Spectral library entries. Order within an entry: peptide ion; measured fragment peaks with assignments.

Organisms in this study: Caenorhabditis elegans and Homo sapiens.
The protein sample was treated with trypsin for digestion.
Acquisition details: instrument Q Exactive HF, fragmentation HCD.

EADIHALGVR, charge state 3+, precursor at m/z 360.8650
```text
86.097[1.000] imm(L/I)
110.072[0.925] imm(H)
326.698[0.842] y(6)^2
155.082[0.813]
515.331[0.670] y(5)
175.119[0.622] y(1)
84.045[0.516] imm(E-H2O)
331.209[0.397] y(3)
165.049[0.391]
149.071[0.350]
444.293[0.327] y(4)
389.251[0.307]
201.124[0.280]
183.076[0.272] b(2)-H2O
147.113[0.192]
366.177[0.183] int DIH
652.393[0.177] y(6)
102.055[0.160] a(1)
209.104[0.159] int HA
129.103[0.156]
146.060[0.149]
158.093[0.147] y(1)-NH3
317.193[0.140]
133.076[0.136]
440.755[0.135] y(8)^2
213.033[0.135]
84.081[0.115]
288.203[0.112]
130.086[0.105]
157.134[0.103] int AL-CO
181.109[0.102] int HA-CO
166.062[0.101]
251.151[0.100] int IH
286.117[0.100]
383.239[0.098] y(7)^2
120.081[0.098]
118.087[0.097]
173.093[0.097] a(2)
181.043[0.088]
287.159[0.086]
244.165[0.083]
548.247[0.079] b(5)-H2O
164.041[0.076]
143.118[0.076] int LG-CO
130.066[0.074]
185.128[0.074] int AL
127.087[0.072]
88.040[0.071] imm(D)
437.215[0.071] int ADIH
187.144[0.068]
197.038[0.066]
348.167[0.063]
175.087[0.059]
174.076[0.059]
314.182[0.059] y(3)-NH3
388.231[0.058]
231.170[0.056]
110.061[0.054]
171.113[0.051] int LG
116.071[0.051]
215.139[0.050]
322.188[0.050] int IHA
206.102[0.049]
112.087[0.049] imm(R-NH3)
```
Confidence: 0.99

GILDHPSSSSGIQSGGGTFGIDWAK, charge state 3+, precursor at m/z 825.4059
```text
1038.486[1.000] b(11)
235.108[0.659]
1151.572[0.571] b(12)
1195.573[0.465] y(12)
739.372[0.438]
519.257[0.414] y(4)
689.361[0.392] y(6)
404.229[0.380] y(3)
1108.541[0.367] y(11)
675.842[0.339]
891.498[0.299]
836.432[0.293] y(7)
332.124[0.283]
1388.567[0.269]
536.287[0.256] b(5)
1020.478[0.255] b(11)-H2O
1051.521[0.229] y(10)
217.134[0.225]
694.790[0.225]
1106.546[0.210]
1123.568[0.209]
1350.678[0.198]
258.146[0.193] int SGI
218.151[0.193] y(2)
508.289[0.177] a(5)
504.248[0.174]
187.072[0.164]
1077.420[0.162]
171.113[0.159] b(2)
1306.616[0.148] y(13)-NH3
539.212[0.147]
212.104[0.142]
994.503[0.142] y(9)
578.742[0.141]
747.311[0.139]
642.260[0.134]
327.128[0.130]
541.211[0.129]
707.374[0.125]
245.128[0.122]
1279.631[0.121] b(13)
1253.619[0.117]
699.275[0.117]
811.833[0.115]
937.470[0.112] y(8)
1206.463[0.112]
653.308[0.111] y(13)-H2O^2
1188.451[0.110]
198.087[0.108] int QS-H2O
234.144[0.108]
671.779[0.108]
216.097[0.107] int QS
685.778[0.106]
879.422[0.106]
981.457[0.104] b(10)
474.163[0.103]
217.097[0.101]
433.208[0.100] int FGID
1004.560[0.099]
865.352[0.098]
523.227[0.093]
606.360[0.093]
520.251[0.092]
260.197[0.089]
```
Confidence: 0.99

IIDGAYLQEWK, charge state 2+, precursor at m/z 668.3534
```text
199.181[1.000] a(2)
136.076[0.895] imm(Y)
120.081[0.763]
110.072[0.539]
129.102[0.472] y(1)-H2O
147.113[0.455] y(1)
301.130[0.351]
130.087[0.277] y(1)-NH3
175.120[0.273]
1109.530[0.259] y(9)
183.149[0.209]
227.176[0.206] b(2)
253.064[0.198]
101.071[0.193] imm(Q)
201.124[0.177]
197.129[0.177]
244.093[0.175] int DGA
211.144[0.170]
169.134[0.149]
372.167[0.149]
169.097[0.146]
258.145[0.142]
102.055[0.140] imm(E)
171.149[0.137]
221.092[0.132]
173.129[0.131]
215.139[0.131]
229.118[0.128]
470.335[0.126]
590.293[0.121] y(4)
333.192[0.116] y(2)
260.197[0.112]
143.118[0.111]
141.102[0.111]
462.236[0.107] y(3)
284.102[0.106]
199.144[0.106]
703.373[0.101] y(5)
407.156[0.099] int DGAY
240.135[0.097]
994.495[0.096] y(8)
444.226[0.096] y(3)-H2O
559.287[0.096]
171.113[0.095]
157.134[0.094]
866.444[0.093] y(6)
185.128[0.093]
187.071[0.093]
273.135[0.088]
159.092[0.085] imm(W)
199.108[0.084]
187.144[0.082]
292.129[0.082] int GAY
258.109[0.078]
185.092[0.078]
275.172[0.077]
357.176[0.076] int IDGA
748.429[0.074]
187.108[0.074]
422.238[0.074]
169.061[0.073]
405.210[0.071]
520.244[0.070]
573.268[0.070] y(4)-NH3
```
Confidence: 0.99

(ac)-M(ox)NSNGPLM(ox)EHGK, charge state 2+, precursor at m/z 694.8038
```text
190.053[1.000] b(1)
272.124[0.724]
147.113[0.666] y(1)
129.102[0.549] y(1)-H2O
423.225[0.517]
276.155[0.384]
258.144[0.343]
175.120[0.340]
579.313[0.296]
110.072[0.292] imm(H)
120.081[0.290]
98.060[0.260]
884.427[0.257] y(8)
204.134[0.239] y(2)
130.086[0.237] y(1)-NH3
341.192[0.208] y(3)
676.327[0.200]
202.082[0.198]
304.097[0.178] b(2)
617.272[0.170] y(5)
102.055[0.166] imm(E)
101.071[0.166]
201.123[0.166]
419.192[0.166]
827.406[0.162] y(7)
277.119[0.159]
174.088[0.154]
998.483[0.151] y(9)
244.128[0.144]
116.082[0.141]
391.128[0.137] b(3)
820.426[0.132] y(8)-CH4SO
157.061[0.132]
562.188[0.129] b(5)
240.135[0.126]
136.076[0.125]
201.087[0.121]
131.082[0.118]
159.076[0.116]
173.092[0.113]
662.801[0.106] precursor-CH4SO^2
1085.497[0.105] y(10)
143.081[0.102]
185.092[0.102]
216.098[0.100]
240.098[0.099] b(2)-CH4SO
470.233[0.099] y(4)
223.106[0.097]
520.240[0.097]
763.417[0.095]
116.072[0.095]
210.047[0.095]
261.157[0.095]
1199.530[0.094] y(11)
934.456[0.092]
199.071[0.091]
145.098[0.090]
128.081[0.089]
133.061[0.088]
1086.484[0.088]
229.119[0.088]
203.102[0.087]
244.096[0.087]
215.103[0.087]
```
Confidence: 0.99

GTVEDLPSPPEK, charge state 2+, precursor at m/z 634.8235
```text
470.262[1.000] y(4)
201.087[0.767]
654.347[0.502] y(6)
173.092[0.413]
129.103[0.409] y(1)-H2O
157.134[0.403]
147.113[0.399] y(1)
240.135[0.363] b(3)-H2O
102.056[0.305] imm(E)
120.081[0.270]
136.076[0.263]
175.119[0.254]
110.072[0.252]
882.448[0.239]
130.087[0.225] y(1)-NH3
954.464[0.217]
201.122[0.214]
883.429[0.214]
169.097[0.189]
229.118[0.177]
314.171[0.172]
185.092[0.168]
1011.506[0.163] y(9)
185.128[0.160]
258.145[0.158] b(3)
344.146[0.156] int VED
159.077[0.154] b(2)
197.129[0.149]
342.168[0.137]
155.082[0.127]
212.103[0.126]
767.431[0.121] y(7)
215.139[0.121]
131.082[0.114] a(2)
286.140[0.111]
373.217[0.109]
557.296[0.108] y(5)
169.133[0.105]
141.102[0.099]
448.239[0.098]
173.128[0.097]
554.337[0.096]
263.139[0.094]
129.066[0.091]
141.066[0.090] b(2)-H2O
157.097[0.090]
260.198[0.089]
617.266[0.087]
101.072[0.085]
183.113[0.084]
232.141[0.083]
113.071[0.082]
214.120[0.082]
227.103[0.079]
228.134[0.075]
212.140[0.074]
452.249[0.073] y(4)-H2O
235.108[0.071]
355.161[0.070]
347.191[0.070]
294.181[0.068]
199.180[0.067]
616.285[0.067]
244.093[0.067]
```
Confidence: 0.99

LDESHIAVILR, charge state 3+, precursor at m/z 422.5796
```text
143.094[1.000]
243.147[0.213]
571.394[0.203] y(5)
110.072[0.159] imm(H)
123.117[0.132]
684.478[0.126] y(6)
156.102[0.117]
175.119[0.105] y(1)
245.150[0.099]
186.124[0.084]
120.081[0.079]
322.176[0.061]
147.113[0.057]
411.272[0.055] y(7)^2
469.168[0.051] int DESH
129.103[0.049]
225.098[0.046]
500.355[0.046] y(4)
201.123[0.044] a(2)
576.821[0.044] y(10)^2
630.421[0.038]
401.288[0.033] y(3)
136.076[0.032]
130.087[0.031]
223.156[0.031]
183.113[0.030]
336.129[0.030] int ESH-H2O
217.082[0.029]
441.171[0.029]
245.077[0.028]
517.334[0.028]
445.255[0.026]
451.157[0.026]
284.197[0.025] int IAV
288.204[0.024] y(2)
354.140[0.024] int ESH
271.175[0.024] y(2)-NH3
454.788[0.023] y(8)^2
258.146[0.023]
197.104[0.023]
260.197[0.022]
227.140[0.021]
582.254[0.021] b(5)
229.117[0.020] b(2)
214.118[0.020]
102.055[0.020] imm(E)
169.097[0.019]
251.150[0.019]
159.064[0.019]
256.154[0.018]
184.133[0.017]
338.182[0.017] int SHI
821.536[0.016] y(7)
272.172[0.016]
185.165[0.016]
141.103[0.015]
157.134[0.015]
158.093[0.015] y(1)-NH3
208.072[0.014]
554.261[0.014] a(5)
88.040[0.014] imm(D)
145.050[0.013]
131.082[0.013]
173.129[0.013]
```
Confidence: 0.99